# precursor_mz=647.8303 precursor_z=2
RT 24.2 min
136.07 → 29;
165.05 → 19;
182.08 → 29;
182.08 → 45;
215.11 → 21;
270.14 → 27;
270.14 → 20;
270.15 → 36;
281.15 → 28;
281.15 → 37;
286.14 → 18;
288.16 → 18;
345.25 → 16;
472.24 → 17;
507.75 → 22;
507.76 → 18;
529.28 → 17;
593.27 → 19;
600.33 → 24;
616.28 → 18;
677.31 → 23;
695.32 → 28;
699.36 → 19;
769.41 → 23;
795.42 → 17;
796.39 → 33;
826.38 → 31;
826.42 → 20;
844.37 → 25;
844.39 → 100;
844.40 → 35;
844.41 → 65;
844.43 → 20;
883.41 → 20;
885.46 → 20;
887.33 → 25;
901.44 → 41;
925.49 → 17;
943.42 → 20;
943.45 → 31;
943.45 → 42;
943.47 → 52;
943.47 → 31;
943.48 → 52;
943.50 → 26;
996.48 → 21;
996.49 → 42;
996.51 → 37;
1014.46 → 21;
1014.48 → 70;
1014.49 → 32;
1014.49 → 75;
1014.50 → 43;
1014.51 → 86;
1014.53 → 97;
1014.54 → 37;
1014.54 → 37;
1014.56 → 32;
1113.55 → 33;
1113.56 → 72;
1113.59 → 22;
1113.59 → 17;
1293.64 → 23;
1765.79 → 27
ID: ISSLQAEDVAVY 0.99
Modified residues: none; Formula: C57H91N13O21; Theoretical neutral mass: 1293.6452 Da; Backbone bonds with an ion: 6 of 11; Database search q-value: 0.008; Protein match: Immunoglobulin kappa variable 4-1 (IGKV4-1, P06312); Residues: 101-112; Precursor neutral mass: 1293.646 Da; Residues the ladder does not order: I1-S3, L4-A6, E7-D8
Fragment assignments:
immonium Y	136.07
y1	182.08
b3-H2O	270.14
y2	281.15
internal DVA	286.14
b3	288.16
b6	600.33
y6-H2O	677.31
y6	695.32
b8	844.40
b9	943.47
b10-H2O	996.51
b10	1014.51
b11	1113.59

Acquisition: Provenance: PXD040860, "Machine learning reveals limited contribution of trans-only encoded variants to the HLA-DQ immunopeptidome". Sample source (organism): Homo sapiens. HLA-DQ affinity purification with SPVL3 antibody from cell pellets, acid elution, offline C18 RP-HPLC fractionation at pH 2 (2-min fractions), with iRT peptides added; nanoLC C18 gradient, TripleTOF 5600, positive mode IDA with CID. Experimental condition: run type: fraction series; strain: IHW09052; material: HLA-homozygous B lymphoblastoid cells; medium: RPMI with 15% fetal bovine serum and sodium pyruvate; extract: HLA-DQ-bound peptides (SPVL3 antibody affinity eluate); fraction: RP-HPLC fraction 21. No protease step here; the peptides were measured undigested. Spectrometer: TripleTOF 5600.